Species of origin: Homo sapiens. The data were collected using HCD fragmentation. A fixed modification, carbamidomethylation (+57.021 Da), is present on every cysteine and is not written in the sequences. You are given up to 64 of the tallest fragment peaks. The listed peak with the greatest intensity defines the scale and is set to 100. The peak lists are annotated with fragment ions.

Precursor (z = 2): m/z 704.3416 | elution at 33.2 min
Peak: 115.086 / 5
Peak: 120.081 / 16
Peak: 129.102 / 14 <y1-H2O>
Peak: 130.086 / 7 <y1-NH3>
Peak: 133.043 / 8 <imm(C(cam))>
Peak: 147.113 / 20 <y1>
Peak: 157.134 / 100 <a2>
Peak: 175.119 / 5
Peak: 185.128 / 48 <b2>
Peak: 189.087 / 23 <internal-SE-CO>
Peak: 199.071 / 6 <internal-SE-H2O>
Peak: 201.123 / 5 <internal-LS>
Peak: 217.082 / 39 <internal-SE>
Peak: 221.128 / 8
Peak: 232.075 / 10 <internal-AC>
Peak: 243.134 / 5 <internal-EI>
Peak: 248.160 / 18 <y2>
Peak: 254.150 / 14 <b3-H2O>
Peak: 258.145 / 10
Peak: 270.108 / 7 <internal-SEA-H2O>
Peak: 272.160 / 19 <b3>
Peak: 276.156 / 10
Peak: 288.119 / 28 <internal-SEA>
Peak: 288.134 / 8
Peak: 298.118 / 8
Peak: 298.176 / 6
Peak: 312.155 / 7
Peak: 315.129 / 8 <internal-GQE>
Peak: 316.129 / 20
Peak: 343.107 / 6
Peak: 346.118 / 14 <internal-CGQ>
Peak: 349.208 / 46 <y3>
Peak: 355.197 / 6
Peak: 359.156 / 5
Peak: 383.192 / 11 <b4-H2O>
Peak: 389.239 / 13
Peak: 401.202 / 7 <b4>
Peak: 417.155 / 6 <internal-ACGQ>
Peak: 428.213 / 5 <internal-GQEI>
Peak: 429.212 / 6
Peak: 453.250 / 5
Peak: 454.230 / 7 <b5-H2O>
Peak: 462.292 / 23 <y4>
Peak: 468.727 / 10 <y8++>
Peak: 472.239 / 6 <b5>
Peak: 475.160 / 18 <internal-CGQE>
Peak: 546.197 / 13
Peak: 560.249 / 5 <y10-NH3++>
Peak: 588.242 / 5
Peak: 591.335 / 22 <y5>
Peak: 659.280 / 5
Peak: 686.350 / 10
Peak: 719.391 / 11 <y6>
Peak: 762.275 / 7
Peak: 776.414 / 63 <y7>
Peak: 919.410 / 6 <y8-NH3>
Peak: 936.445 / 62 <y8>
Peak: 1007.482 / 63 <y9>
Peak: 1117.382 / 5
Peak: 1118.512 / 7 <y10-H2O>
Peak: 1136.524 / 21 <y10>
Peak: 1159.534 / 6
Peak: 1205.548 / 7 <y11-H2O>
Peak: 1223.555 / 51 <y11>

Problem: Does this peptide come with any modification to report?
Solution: Negative.

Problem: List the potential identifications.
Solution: ALSEACGQEITTK (confident)

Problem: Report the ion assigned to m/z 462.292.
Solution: The peak at m/z 462.292 is the ion y4, which here means the last 4 residues (ITTK), charge 1+.

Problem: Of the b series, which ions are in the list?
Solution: b2, b3, b4 and b5.